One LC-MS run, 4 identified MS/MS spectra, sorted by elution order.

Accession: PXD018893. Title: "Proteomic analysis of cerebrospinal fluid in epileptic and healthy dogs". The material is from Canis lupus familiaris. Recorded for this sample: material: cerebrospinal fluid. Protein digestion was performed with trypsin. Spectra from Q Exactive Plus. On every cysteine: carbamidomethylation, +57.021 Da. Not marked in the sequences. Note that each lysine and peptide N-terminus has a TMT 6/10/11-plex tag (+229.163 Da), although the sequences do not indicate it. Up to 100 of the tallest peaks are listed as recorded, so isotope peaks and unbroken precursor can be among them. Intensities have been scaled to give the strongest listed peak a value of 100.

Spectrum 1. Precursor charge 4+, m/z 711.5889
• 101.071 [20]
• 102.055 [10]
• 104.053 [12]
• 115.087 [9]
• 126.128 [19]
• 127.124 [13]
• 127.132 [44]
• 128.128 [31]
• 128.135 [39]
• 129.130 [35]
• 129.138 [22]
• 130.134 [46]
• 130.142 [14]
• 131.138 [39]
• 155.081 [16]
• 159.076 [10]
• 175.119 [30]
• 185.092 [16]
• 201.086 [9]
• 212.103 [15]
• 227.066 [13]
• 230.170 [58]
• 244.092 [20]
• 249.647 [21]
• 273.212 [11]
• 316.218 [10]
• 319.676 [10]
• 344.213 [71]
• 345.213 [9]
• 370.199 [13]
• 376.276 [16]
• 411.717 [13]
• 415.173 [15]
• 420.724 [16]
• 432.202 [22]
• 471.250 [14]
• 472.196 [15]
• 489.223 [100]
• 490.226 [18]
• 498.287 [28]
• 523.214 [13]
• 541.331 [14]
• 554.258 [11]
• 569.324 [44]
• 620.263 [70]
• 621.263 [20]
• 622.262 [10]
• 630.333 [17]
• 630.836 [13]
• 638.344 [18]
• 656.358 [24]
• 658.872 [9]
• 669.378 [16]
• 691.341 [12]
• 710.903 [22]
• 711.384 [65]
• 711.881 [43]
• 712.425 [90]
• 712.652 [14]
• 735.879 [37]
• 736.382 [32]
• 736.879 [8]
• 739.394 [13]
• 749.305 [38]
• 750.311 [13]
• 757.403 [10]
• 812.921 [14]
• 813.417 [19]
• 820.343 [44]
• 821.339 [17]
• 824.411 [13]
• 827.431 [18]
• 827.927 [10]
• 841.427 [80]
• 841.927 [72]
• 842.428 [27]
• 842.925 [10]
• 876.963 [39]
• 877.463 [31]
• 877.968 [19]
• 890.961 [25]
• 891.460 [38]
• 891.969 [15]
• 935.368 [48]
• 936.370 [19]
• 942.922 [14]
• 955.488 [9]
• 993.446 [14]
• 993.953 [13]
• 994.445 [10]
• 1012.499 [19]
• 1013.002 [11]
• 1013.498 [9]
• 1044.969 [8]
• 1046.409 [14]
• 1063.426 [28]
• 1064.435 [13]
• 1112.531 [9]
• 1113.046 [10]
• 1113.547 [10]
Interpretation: NPGASTTTSGRPNPGGVQDAEMGPCR 0.99
Peak assignments: 101.071 (imm. Q); 102.055 (imm. E); 104.053 (imm. M); 126.128 (reporter ion); 127.124 (reporter ion); 127.132 (reporter ion); 128.128 (reporter ion); 128.135 (reporter ion); 129.130 (reporter ion); 129.138 (reporter ion); 130.134 (reporter ion); 130.142 (reporter ion); 131.138 (reporter ion); 155.081 (internal PG); 159.076 (internal AS); 175.119 (y1); 201.086 (internal AE); 212.103 (internal PN); 230.170 (whole tag); 244.092 (internal QD); 316.218 (a1); 344.213 (b1); 345.213 (b1 13C); 415.173 (y3-17); 432.202 (y3); 472.196 (y4-17); 489.223 (y4); 490.226 (y4 13C); 498.287 (b3); 523.214 (y9-18^2+); 541.331 (a4); 554.258 (internal PGGVQD); 569.324 (b4); 620.263 (y5); 621.263 (y5 13C); 622.262 (y5 13C2); 630.333 (b11^2+); 630.836 (b11^2+ 13C); 638.344 (b5-18); 656.358 (b5); 735.879 (b13^2+); 736.382 (b13^2+ 13C); 736.879 (b13^2+ 13C2); 739.394 (b6-18); 749.305 (y6); 750.311 (y6 13C); 757.403 (b6); 812.921 (b15^2+); 813.417 (b15^2+ 13C); 820.343 (y7); 821.339 (y7 13C); 841.427 (b16^2+); 841.927 (b16^2+ 13C); 842.428 (b16^2+ 13C2); 842.925 (b16^2+ 13C3); 890.961 (b17^2+); 891.460 (b17^2+ 13C); 891.969 (b17^2+ 13C2); 935.368 (y8); 936.370 (y8 13C); 942.922 (y18^2+); 993.446 (y19^2+); 993.953 (y19^2+ 13C); 994.445 (y19^2+ 13C2); 1012.499 (b19^2+); 1013.002 (b19^2+ 13C); 1013.498 (b19^2+ 13C2); 1046.409 (y9-17); 1063.426 (y9); 1064.435 (y9 13C); 1112.531 (b21^2+)

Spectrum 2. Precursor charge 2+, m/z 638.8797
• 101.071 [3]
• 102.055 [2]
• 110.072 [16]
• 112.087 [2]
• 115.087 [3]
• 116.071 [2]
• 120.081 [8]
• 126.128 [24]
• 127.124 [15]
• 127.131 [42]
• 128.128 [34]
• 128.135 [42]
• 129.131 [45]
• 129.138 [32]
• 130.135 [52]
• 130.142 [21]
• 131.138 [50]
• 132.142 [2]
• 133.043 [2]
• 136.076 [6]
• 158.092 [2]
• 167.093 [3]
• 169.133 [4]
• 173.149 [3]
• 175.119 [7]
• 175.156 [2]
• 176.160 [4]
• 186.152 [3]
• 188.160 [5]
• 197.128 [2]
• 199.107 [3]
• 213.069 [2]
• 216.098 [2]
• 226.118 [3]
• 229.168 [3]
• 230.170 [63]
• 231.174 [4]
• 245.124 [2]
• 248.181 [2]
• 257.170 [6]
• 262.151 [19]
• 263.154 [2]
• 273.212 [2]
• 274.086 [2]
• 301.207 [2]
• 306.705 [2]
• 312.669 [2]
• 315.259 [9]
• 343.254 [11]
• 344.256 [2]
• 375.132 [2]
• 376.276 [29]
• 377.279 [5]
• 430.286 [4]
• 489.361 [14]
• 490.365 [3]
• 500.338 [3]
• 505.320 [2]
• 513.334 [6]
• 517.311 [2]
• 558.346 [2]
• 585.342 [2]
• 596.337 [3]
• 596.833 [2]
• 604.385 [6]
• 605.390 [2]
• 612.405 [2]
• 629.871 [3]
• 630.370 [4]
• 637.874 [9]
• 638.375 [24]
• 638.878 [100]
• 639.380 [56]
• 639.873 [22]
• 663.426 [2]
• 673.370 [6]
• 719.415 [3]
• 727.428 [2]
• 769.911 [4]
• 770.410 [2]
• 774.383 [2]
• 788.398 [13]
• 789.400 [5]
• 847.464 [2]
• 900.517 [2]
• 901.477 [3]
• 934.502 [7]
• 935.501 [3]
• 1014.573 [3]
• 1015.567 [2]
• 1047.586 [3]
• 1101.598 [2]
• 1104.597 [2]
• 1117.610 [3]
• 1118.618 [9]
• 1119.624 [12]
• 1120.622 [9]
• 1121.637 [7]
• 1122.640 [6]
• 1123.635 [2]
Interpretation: LSQDDIK 0.99
Peak assignments: 101.071 (imm. Q); 126.128 (reporter ion); 127.124 (reporter ion); 127.131 (reporter ion); 128.128 (reporter ion); 128.135 (reporter ion); 129.131 (reporter ion); 129.138 (reporter ion); 130.135 (reporter ion); 130.142 (reporter ion); 131.138 (reporter ion); 132.142 (reporter ion 13C); 230.170 (whole tag); 231.174 (whole tag 13C); 315.259 (a1); 343.254 (b1); 344.256 (b1 13C); 376.276 (y1); 377.279 (y1 13C); 430.286 (b2); 489.361 (y2); 490.365 (y2 13C); 558.346 (b3); 604.385 (y3); 605.390 (y3 13C); 629.871 (precursor-18^2+); 630.370 (precursor-17^2+); 638.878 (precursor^2+); 639.380 (precursor^2+ 13C); 673.370 (b4); 719.415 (y4); 788.398 (b5); 789.400 (b5 13C); 847.464 (y5); 901.477 (b6); 934.502 (y6); 935.501 (y6 13C)

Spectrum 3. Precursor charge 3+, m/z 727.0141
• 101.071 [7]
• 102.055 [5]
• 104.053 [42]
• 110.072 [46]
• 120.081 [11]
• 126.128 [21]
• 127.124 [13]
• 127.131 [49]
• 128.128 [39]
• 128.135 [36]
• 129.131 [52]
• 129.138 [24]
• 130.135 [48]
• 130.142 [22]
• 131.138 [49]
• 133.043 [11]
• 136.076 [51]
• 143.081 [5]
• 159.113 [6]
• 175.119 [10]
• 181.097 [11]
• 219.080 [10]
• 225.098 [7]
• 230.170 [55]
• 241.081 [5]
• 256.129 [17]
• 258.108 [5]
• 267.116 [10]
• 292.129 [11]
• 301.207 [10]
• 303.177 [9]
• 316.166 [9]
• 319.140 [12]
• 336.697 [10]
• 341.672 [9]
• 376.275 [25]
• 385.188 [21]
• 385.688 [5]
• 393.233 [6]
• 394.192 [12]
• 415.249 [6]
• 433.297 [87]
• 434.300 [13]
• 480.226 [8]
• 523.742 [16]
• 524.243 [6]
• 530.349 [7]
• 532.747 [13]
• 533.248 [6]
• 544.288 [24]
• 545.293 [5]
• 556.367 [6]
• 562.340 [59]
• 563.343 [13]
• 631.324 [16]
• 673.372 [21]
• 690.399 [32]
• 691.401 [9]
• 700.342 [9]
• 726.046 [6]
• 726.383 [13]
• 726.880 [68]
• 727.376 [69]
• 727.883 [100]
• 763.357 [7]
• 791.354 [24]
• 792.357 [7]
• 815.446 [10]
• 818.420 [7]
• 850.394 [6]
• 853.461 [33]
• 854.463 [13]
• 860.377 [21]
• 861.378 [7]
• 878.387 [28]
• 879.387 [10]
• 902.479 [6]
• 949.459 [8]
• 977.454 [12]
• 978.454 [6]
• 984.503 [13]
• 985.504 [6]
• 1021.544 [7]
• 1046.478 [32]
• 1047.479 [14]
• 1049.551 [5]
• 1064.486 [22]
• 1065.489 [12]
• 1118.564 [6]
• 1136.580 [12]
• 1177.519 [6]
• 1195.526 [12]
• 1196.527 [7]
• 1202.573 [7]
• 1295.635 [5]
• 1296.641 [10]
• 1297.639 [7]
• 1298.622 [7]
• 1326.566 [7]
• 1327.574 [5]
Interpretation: AGGESCSVSMMYQEGK 0.99
Peak assignments: 101.071 (imm. Q); 102.055 (imm. E); 104.053 (imm. M); 126.128 (reporter ion); 127.124 (reporter ion); 127.131 (reporter ion); 128.128 (reporter ion); 128.135 (reporter ion); 129.131 (reporter ion); 129.138 (reporter ion); 130.135 (reporter ion); 130.142 (reporter ion); 131.138 (reporter ion); 133.043 (imm. C(cam)); 136.076 (imm. Y); 219.080 (internal SM); 230.170 (whole tag); 258.108 (internal QE); 292.129 (internal YQ); 301.207 (b1); 336.697 (y4-18^2+); 376.275 (y1); 415.249 (b3); 433.297 (y2); 434.300 (y2 13C); 544.288 (b4); 545.293 (b4 13C); 562.340 (y3); 563.343 (y3 13C); 631.324 (b5); 673.372 (y4-17); 690.399 (y4); 691.401 (y4 13C); 763.357 (a6); 791.354 (b6); 792.357 (b6 13C); 850.394 (a7); 853.461 (y5); 854.463 (y5 13C); 860.377 (b7-18); 861.378 (b7-18 13C); 878.387 (b7); 879.387 (b7 13C); 949.459 (a8); 977.454 (b8); 978.454 (b8 13C); 984.503 (y6); 985.504 (y6 13C); 1046.478 (b9-18); 1047.479 (b9-18 13C); 1064.486 (b9); 1065.489 (b9 13C); 1177.519 (b10-18); 1195.526 (b10); 1196.527 (b10 13C); 1202.573 (y8); 1326.566 (b11); 1327.574 (b11 13C)

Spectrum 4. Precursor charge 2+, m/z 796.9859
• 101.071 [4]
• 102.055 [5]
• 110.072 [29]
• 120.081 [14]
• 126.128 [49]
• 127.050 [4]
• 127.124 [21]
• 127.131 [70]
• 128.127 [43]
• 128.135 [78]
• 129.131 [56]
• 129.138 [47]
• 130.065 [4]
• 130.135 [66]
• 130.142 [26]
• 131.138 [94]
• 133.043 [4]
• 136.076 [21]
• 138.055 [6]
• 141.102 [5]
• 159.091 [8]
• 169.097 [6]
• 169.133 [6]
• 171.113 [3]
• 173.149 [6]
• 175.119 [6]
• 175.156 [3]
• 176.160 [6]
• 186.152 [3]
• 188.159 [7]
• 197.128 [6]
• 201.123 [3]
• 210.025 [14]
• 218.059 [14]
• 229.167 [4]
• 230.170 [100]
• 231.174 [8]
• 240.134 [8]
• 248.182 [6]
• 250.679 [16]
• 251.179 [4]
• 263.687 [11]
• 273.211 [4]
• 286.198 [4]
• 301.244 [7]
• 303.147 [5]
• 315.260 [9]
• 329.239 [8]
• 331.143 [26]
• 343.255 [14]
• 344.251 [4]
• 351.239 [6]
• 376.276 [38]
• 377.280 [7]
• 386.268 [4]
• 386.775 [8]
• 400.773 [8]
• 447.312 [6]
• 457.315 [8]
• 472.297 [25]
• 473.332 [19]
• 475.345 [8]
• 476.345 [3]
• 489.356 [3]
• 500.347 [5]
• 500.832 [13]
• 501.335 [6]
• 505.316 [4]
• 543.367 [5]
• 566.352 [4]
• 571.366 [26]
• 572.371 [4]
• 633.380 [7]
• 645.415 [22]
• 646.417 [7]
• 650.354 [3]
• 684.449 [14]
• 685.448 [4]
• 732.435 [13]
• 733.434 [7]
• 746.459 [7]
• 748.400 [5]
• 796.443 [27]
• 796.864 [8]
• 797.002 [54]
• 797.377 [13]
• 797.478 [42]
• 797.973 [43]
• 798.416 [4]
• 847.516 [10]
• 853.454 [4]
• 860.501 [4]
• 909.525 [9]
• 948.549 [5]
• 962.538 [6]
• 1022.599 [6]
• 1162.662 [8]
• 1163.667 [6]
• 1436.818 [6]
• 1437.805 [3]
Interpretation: IEVLYTPTAK 0.99
Peak assignments: 102.055 (imm. E); 126.128 (reporter ion); 127.124 (reporter ion); 127.131 (reporter ion); 128.127 (reporter ion); 128.135 (reporter ion); 129.131 (reporter ion); 129.138 (reporter ion); 130.135 (reporter ion); 130.142 (reporter ion); 131.138 (reporter ion); 136.076 (imm. Y); 230.170 (whole tag); 231.174 (whole tag 13C); 315.260 (a1); 343.255 (b1); 376.276 (y1); 377.280 (y1 13C); 447.312 (y2); 472.297 (b2); 543.367 (a3); 571.366 (b3); 572.371 (b3 13C); 645.415 (y4); 646.417 (y4 13C); 684.449 (b4); 685.448 (b4 13C); 746.459 (y5); 847.516 (b5); 909.525 (y6); 948.549 (b6); 1022.599 (y7)